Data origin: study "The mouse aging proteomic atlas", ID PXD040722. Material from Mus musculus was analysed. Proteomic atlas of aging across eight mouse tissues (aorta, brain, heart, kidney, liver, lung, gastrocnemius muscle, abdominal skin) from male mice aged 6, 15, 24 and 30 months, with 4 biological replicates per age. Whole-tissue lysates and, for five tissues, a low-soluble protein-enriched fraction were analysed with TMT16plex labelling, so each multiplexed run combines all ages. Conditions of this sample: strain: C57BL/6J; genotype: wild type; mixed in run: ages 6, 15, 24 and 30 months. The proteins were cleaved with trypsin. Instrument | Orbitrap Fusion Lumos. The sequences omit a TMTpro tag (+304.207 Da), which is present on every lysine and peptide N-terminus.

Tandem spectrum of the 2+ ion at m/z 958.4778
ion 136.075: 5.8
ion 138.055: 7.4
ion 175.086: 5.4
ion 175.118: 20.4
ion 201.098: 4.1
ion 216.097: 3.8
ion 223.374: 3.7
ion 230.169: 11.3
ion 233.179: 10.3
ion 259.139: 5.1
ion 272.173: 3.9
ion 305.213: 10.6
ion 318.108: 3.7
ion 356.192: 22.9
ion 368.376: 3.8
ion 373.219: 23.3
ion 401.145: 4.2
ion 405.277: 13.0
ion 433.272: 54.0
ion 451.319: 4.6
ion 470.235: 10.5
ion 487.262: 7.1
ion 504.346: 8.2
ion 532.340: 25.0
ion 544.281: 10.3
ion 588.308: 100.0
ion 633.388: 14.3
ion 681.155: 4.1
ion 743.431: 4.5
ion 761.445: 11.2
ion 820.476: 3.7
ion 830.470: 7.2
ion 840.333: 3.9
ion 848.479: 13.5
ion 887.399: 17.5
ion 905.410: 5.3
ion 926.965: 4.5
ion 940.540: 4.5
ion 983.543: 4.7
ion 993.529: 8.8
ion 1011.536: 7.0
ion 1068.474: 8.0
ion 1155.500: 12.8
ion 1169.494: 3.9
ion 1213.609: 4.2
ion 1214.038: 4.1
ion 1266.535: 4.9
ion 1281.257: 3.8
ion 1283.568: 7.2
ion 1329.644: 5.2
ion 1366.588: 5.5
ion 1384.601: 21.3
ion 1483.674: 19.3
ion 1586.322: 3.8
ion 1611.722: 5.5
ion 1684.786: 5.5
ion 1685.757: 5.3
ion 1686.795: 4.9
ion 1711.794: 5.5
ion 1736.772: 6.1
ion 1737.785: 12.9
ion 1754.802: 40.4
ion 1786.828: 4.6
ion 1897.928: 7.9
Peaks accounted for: y1 175.118; y3 373.219; y4 487.262; y5 588.308; y7 905.410; y8 1068.474; y9 1155.500; y10 1283.568; y11 1384.601; y12 1483.674; b1 433.272; b2 532.340; b3 633.388; b4 761.445; b5 848.479; b6 1011.536; b7 1213.609; y2-NH3 259.139; y3-NH3 356.192; y4-NH3 470.235; y7-H2O 887.399; y10-NH3 1266.535; y11-H2O 1366.588; b4-H2O 743.431; b5-H2O 830.470; b6-H2O 993.529; a1 405.277; a2 504.346; a6 983.543; internal-QS 216.097; internal-W[+15.9949]D 318.108; Imm-Y 136.075; tag ion 305.213
Top candidate: QVTQSYW[+15.9949]DTNPTR [very likely, 90%]
Calculated mass: 1914.9396 Da
Error: +0.7 ppm
Bond coverage: 11 of 12
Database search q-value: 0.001
Taxon: Mus musculus